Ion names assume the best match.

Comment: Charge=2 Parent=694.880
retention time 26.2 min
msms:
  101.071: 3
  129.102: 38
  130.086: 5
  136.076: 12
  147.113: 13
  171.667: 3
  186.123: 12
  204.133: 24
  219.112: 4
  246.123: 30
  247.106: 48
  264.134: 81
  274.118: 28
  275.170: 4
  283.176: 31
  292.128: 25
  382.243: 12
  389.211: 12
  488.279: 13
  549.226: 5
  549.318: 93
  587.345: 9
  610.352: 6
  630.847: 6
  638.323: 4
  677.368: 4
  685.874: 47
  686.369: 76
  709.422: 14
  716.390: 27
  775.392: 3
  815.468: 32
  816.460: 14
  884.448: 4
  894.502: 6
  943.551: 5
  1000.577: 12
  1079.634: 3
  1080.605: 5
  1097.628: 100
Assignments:
y1 +K: 147.11
y2 +G: 204.13
y3 +A: 275.17
y4 +N: 389.21
y5 +V: 488.28
y6 +V: 587.35
y7 +E: 716.39
y8 +V: 815.47
y9 +K: 943.55
y10 +G: 1000.58
y11 +P: 1097.63
y11²⁺: 549.32
y12²⁺ +Y: 630.85
b2 +QY: 292.13
y1-H2O: 129.10
y1-NH3: 130.09
y2-H2O: 186.12
y11-NH3: 1080.61
b2-H2O: 274.12
b8-NH3: 884.45
a1: 101.07
a2: 264.13
parent-H2O²⁺: 685.87
parent-NH3²⁺: 686.37
int. PGK: 283.18
int. PGKV: 382.24
int. PGKVEV: 610.35
imm. Y: 136.08
Best candidate: QYPGKVEVVNAGK
Confidence in the match: 0.99
PTMs: none | Explained intensity: 84% | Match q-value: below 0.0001 | Protein: Zinc carboxypeptidase A 1 (100123215, A0A7M7IRB7) | Location: 130-142 | Order not shown by the fragments: none

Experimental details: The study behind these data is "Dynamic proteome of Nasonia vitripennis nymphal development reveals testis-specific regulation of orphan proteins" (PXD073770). Organism(s): Nasonia vitripennis. Digestion enzyme: trypsin. For these measurements the instrument was Q Exactive HF.